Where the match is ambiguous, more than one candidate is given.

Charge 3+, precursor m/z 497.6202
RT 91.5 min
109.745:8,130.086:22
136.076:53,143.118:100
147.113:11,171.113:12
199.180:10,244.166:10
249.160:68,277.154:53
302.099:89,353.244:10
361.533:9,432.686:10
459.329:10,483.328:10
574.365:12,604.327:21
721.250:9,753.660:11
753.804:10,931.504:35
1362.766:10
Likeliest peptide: GIIYIDEIDKIAK
Conf.: confident
Calculated mass: 1489.8392 Da; Precursor error: -0.3 ppm; Intensity explained: 67%; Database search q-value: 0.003; Precursor neutral mass: 1489.839 Da
Fragment ions:
ion	m/z
y1-NH3+	130.086
imm(Y)	136.076
a2+	143.118
y1+	147.113
b2+	171.113
int IY-CO	249.160
int IY	277.154
y4+	459.329
y5+	574.365
y10++	604.327
y8+	931.504

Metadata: For digestion, trypsin was used. Fragment spectra were generated by HCD and measured on Q Exactive HF.